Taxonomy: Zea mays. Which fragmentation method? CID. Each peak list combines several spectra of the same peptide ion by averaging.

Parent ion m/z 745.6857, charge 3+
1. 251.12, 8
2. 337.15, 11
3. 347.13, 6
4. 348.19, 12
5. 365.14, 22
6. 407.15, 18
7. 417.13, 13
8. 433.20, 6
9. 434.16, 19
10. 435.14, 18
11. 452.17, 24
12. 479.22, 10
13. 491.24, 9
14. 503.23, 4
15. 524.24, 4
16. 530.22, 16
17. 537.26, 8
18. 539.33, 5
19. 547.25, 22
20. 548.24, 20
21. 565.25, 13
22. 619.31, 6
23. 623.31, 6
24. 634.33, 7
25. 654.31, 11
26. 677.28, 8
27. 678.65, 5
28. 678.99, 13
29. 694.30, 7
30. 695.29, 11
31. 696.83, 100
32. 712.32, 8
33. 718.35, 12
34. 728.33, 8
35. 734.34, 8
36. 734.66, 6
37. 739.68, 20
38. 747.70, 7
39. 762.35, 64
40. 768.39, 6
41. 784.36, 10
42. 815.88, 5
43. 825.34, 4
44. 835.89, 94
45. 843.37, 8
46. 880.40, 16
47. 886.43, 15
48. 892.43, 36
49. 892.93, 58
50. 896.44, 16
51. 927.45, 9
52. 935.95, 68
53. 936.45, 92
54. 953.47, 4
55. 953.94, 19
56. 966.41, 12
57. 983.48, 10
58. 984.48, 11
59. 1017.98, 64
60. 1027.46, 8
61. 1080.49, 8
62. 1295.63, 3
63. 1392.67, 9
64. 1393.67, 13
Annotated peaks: 491.24 is y5+, 654.31 is y6+, 1295.63 is y11+, 1392.67 is y12+, 696.83 is y12++, 762.35 is y13++, 835.89 is y14++, 892.43 is y15++, 935.95 is y16++, 678.65 is y17+++, 365.14 is b3+, 452.17 is b4+, 565.25 is b5+, 712.32 is b6+, 843.37 is b7+, 886.43 is y8-H2O+, 927.45 is y16-NH3++, 347.13 is b3-H2O+, 434.16 is b4-H2O+, 435.14 is b4-NH3+, 547.25 is b5-H2O+, 694.30 is b6-H2O+, 695.29 is b6-NH3+, 825.34 is b7-H2O+, 337.15 is a3+, 537.26 is a5+, 739.68 is precursor-H2O+++, 348.19 is internal SLF, 479.22 is internal SLFM, 892.93 is y15++ isotope, 936.45 is y16++ isotope, 1393.67 is y12+ isotope
Candidate: SNYSLFMPLYDHLYGTADK
Probability: 90%
PTMs: none
Theoretical neutral mass: 2234.0354 Da
Explained intensity: 69%
Backbone bonds with an ion: 9 of 18
Order not shown by the fragments: S1-N2, L9-L13, G15-K19